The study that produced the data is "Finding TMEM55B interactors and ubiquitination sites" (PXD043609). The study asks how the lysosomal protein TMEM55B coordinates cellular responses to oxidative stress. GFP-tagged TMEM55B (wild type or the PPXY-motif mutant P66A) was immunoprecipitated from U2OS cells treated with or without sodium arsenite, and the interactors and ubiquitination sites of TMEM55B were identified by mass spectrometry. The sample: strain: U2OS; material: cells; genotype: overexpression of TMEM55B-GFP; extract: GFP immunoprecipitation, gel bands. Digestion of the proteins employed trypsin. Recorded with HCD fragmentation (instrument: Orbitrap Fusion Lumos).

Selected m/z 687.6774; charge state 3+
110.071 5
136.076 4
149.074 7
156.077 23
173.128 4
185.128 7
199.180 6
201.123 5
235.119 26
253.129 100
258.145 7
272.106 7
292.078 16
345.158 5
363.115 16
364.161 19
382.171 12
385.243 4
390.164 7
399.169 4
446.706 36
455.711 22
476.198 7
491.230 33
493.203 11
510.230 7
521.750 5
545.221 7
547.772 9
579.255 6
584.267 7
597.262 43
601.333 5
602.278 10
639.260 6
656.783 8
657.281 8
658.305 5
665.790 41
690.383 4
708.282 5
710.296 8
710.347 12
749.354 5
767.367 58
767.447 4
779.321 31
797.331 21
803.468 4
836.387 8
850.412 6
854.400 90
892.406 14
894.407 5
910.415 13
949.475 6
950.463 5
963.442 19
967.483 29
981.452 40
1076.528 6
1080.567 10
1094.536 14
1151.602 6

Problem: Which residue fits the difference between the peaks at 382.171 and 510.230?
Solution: Gap of 128.059 observed, consistent with residue mass 128.059 for glutamine (Q).

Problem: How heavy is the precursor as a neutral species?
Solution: The value is 2060.010 Da, the product of (m/z − 1.00728) and 3.

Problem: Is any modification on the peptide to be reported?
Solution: Yes, it bears carbamidomethylation on C2.

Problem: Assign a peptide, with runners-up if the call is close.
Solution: MC[Carbamidomethyl]ALYASLALLSGLSQEPH - 0.99

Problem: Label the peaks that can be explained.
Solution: 156.077 = y1; 253.129 = y2; 382.171 = y3; 510.230 = y4; 597.262 = y5; 710.347 = y6; 767.367 = y7; 854.400 = y8; 967.483 = y9; 1080.567 = y10; 1151.602 = y11; 292.078 = b2; 363.115 = b3; 476.198 = b4; 639.260 = b5; 710.296 = b6; 797.331 = b7; 910.415 = b8; 981.452 = b9; 1094.536 = b10; 235.119 = y2-18; 364.161 = y3-18; 493.203 = y4-17; 579.255 = y5-18; 749.354 = y7-18; 836.387 = y8-18; 949.475 = y9-18; 950.463 = y9-17; 779.321 = b7-18; 892.406 = b8-18; 963.442 = b9-18; 1076.528 = b10-18; 173.128 = internal SL-28; 185.128 = internal AL; 201.123 = internal SL; 258.145 = internal LSG; 345.158 = internal C[Carbamidomethyl]AL; 385.243 = internal SLAL; 110.071 = imm H; 136.076 = imm Y

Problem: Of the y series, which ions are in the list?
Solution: y1, y2, y3, y4, y5, y6, y7, y8, y9, y10 and y11.

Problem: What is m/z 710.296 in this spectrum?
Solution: The ion b6 accounts for m/z 710.296: the first 6 residues (MCALYA), charge 1+.

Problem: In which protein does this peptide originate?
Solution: Gasdermin-D (GSDMD, P57764), residues 466 to 484.